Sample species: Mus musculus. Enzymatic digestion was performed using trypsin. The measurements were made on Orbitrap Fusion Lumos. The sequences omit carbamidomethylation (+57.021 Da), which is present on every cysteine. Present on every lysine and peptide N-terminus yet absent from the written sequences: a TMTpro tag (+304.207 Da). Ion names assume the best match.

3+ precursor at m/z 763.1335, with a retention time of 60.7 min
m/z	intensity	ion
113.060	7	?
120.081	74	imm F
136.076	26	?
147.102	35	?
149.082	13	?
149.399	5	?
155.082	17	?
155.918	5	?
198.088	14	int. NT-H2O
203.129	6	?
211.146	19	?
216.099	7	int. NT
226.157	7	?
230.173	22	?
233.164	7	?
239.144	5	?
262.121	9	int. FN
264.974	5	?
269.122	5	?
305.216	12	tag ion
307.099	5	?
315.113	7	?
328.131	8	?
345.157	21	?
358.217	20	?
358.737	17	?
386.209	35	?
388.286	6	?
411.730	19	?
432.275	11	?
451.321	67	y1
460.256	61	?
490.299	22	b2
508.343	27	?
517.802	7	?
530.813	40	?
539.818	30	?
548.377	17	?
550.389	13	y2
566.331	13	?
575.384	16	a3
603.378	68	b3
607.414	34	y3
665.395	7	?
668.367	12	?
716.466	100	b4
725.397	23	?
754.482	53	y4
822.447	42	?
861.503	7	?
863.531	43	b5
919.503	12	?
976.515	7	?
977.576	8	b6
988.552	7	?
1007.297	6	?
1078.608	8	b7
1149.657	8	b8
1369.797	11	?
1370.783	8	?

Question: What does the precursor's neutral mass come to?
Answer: 2286.379 Da, found by subtracting 1.00728 from the m/z and multiplying the difference by 3.

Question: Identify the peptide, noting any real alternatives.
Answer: ANIIFNTALGTIFGVK (99%)

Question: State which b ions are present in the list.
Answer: b2, b3, b4, b5, b6, b7 and b8.

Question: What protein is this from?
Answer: Sulfide:quinone oxidoreductase, mitochondrial (Sqor, Q9R112), residues 225 to 240.

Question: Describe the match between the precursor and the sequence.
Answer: Computed m/z 763.1272, giving +8.3 ppm error.